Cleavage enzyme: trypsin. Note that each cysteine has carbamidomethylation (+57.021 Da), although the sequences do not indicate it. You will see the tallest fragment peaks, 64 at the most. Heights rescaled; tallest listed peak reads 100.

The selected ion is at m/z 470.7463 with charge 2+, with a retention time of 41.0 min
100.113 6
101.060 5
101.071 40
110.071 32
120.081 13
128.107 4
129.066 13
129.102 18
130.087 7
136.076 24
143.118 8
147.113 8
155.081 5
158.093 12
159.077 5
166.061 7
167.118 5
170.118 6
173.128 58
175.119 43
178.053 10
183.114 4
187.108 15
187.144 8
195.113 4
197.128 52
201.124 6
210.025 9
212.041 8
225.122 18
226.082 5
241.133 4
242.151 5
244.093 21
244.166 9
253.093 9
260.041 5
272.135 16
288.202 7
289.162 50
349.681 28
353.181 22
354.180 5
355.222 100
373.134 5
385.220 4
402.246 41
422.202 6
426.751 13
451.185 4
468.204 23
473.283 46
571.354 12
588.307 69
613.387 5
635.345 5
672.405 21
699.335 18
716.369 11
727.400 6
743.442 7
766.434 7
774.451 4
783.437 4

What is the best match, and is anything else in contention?
[-17.0265]-QIQDAINR
Assignment confidence: 99%

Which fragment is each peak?
175.119: y1
289.162: y2
402.246: y3
473.283: y4
588.307: y5
716.369: y6
225.122: b2
353.181: b3
468.204: b4
158.093: y1-NH3
272.135: y2-NH3
385.220: y3-NH3
699.335: y6-NH3
349.681: y6-H2O^2
451.185: b4-NH3
197.128: a2
242.151: int(IQ)
244.093: int(QD)
101.071: immonium Q